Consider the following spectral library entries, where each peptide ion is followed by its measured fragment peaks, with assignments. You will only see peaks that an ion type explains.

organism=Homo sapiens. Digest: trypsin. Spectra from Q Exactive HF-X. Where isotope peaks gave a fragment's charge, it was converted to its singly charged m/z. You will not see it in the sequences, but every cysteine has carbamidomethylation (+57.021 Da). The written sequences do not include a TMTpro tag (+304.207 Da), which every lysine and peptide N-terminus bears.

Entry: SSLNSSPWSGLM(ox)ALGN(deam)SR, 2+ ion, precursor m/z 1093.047
112.087, 26 (imm(R-NH3)) | 158.093, 48 (y1-NH3) |
175.119, 158 (y1) | 244.141, 16 (y2-H2O) |
245.124, 52 (y2-NH3) | 262.151, 999 (y2) |
305.215, 118 (tag ion) | 364.252, 48 (a1) |
392.247, 180 (b1) | 417.173, 19 (y4-NH3) |
434.199, 66 (y4) | 451.285, 31 (a2) |
461.269, 35 (b2-H2O) | 479.279, 155 (b2) |
530.257, 24 (y5-NH3) | 547.284, 32 (y5) |
564.370, 65 (a3) | 574.353, 38 (b3-H2O) |
592.364, 108 (b3) | 618.320, 68 (y6) |
678.412, 38 (a4) | 701.357, 54 (y7-CH4SO) |
706.407, 158 (b4) | 765.444, 31 (a5) |
775.428, 24 (b5-H2O) | 793.439, 152 (b5) |
852.475, 86 (a6) | 862.461, 86 (b6-H2O) |
863.451, 20 (b6-NH3) | 871.463, 88 (y9-CH4SO) |
880.471, 270 (b6) | 935.461, 17 (y9) |
958.496, 132 (y10-CH4SO) | 977.520, 16 (b7) |
1022.490, 22 (y10) | 1135.606, 57 (a8) |
1144.579, 41 (y11-CH4SO) | 1163.602, 44 (b8) |
1241.628, 375 (y12-CH4SO) | 1250.632, 54 (b9) |
1305.631, 58 (y12) | 1307.658, 25 (b10) |
1328.660, 111 (y13-CH4SO) | 1415.690, 111 (y14-CH4SO) |
1420.739, 63 (b11) | 1529.735, 110 (y15-CH4SO) |
1642.823, 57 (y16-CH4SO) | 1729.856, 104 (y17-CH4SO) |
1859.942, 52 (b16-CH4SO)
Conf.: confident, 99%

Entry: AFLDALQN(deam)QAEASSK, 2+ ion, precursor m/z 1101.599
120.081, 65 (imm(F)) | 201.087, 30 (int AE) |
244.093, 38 (int QN(deam)) | 261.161, 46 (int FL) |
300.154, 35 (int LDA) | 305.214, 432 (tag ion) |
348.256, 194 (a1) | 372.152, 40 (int QN(deam)Q) |
376.189, 33 (int FLD) | 376.252, 650 (b1) |
447.225, 32 (int FLDA) | 451.320, 550 (y1) |
495.326, 116 (a2) | 523.321, 476 (b2) |
538.353, 364 (y2) | 608.410, 69 (a3) |
625.385, 445 (y3) | 636.406, 348 (b3) |
678.410, 30 (y4-H2O) | 696.423, 361 (y4) |
751.432, 999 (b4) | 794.475, 45 (a5) |
807.453, 29 (y5-H2O) | 822.470, 686 (b5) |
825.464, 295 (y5) | 896.500, 265 (y6) |
907.558, 80 (a6) | 935.554, 441 (b6) |
1006.550, 67 (y7-H2O) | 1007.533, 155 (y7-NH3) |
1024.562, 252 (y7) | 1035.619, 29 (a7) |
1063.614, 181 (b7) | 1093.094, 52 (prec-NH3^2) |
1139.589, 214 (y8) | 1178.638, 378 (b8) |
1267.648, 170 (y9) | 1306.696, 124 (b9) |
1377.734, 116 (b10) | 1380.729, 92 (y10) |
1433.749, 36 (y11-H2O) | 1451.766, 159 (y11) |
1506.776, 140 (b11) | 1566.790, 62 (y12) |
1577.810, 75 (b12) | 1664.843, 27 (b13) |
1679.880, 25 (y13) | 1826.962, 37 (y14)
Conf.: confident, 99%

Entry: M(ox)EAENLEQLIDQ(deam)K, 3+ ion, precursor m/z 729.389
200.140, 58 (int NL-CO) | 201.087, 46 (int EA) |
201.124, 52 (int ID-CO) | 214.155, 44 (int QL-CO) |
215.139, 27 (int LE-CO) | 225.124, 25 (int LE-H2O) |
226.082, 58 (int EN-H2O) | 228.135, 76 (int NL) |
229.119, 30 (int ID) | 240.098, 113 (int EQ-H2O) |
242.150, 46 (int QL) | 243.134, 111 (int LE) |
244.093, 111 (int EN) | 258.109, 72 (int EQ) |
305.214, 213 (tag ion) | 357.177, 41 (int ENL) |
451.321, 750 (y1) | 452.251, 156 (b1) |
517.296, 71 (b2-CH4SO) | 562.351, 153 (y2-H2O) |
580.363, 241 (y2) | 581.294, 293 (b2) |
624.338, 27 (a3) | 652.331, 614 (b3) |
677.377, 41 (y3-H2O) | 695.391, 567 (y3) |
717.376, 104 (b4-CH4SO) | 781.374, 433 (b4) |
790.463, 31 (y4-H2O) | 808.478, 266 (y4) |
831.418, 147 (b5-CH4SO) | 878.391, 28 (b5-NH3) |
895.416, 997 (b5) | 921.559, 114 (y5) |
944.502, 53 (b6-CH4SO) | 945.509, 53 (b6-CH4SO isotope) |
1008.500, 999 (b6) | 1073.544, 97 (b7-CH4SO) |
1137.545, 214 (b7) | 1265.595, 150 (b8)
Conf.: confident, 98%

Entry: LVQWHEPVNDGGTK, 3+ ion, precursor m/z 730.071
110.072, 999 (imm(H)) | 159.092, 316 (imm(W)) |
169.134, 178 (int PV-CO) | 197.129, 91 (int PV) |
228.135, 15 (int VQ) | 230.077, 28 (int ND) |
239.114, 58 (int HE-CO) | 249.098, 55 (int HE-H2O) |
267.109, 102 (int HE) | 296.151, 65 (int WH-CO) |
305.214, 166 (tag ion) | 311.172, 54 (int PVN) |
324.146, 61 (int WH) | 390.304, 86 (a1) |
418.299, 282 (b1) | 426.199, 58 (int PVND) |
451.321, 261 (y1) | 452.204, 19 (int QWH) |
453.188, 53 (int WHE) | 489.372, 20 (a2) |
517.368, 328 (b2) | 552.369, 99 (y2) |
609.390, 105 (y3) | 617.432, 37 (a3) |
645.427, 855 (b3) | 648.401, 21 (y4-H2O) |
666.412, 344 (y4) | 781.439, 141 (y5) |
803.512, 202 (a4) | 831.507, 589 (b4) |
878.455, 31 (y6-NH3) | 895.482, 225 (y6) |
940.570, 315 (a5) | 968.565, 354 (b5) |
994.550, 54 (y7) | 1069.613, 110 (a6) |
1073.593, 32 (y8-H2O) | 1074.575, 31 (y8-NH3) |
1091.604, 370 (y8) | 1097.608, 325 (b6) |
1194.661, 107 (b7) | 1202.630, 37 (y9-H2O) |
1220.642, 25 (y9) | 1357.703, 15 (y10)
Conf.: confident, 99%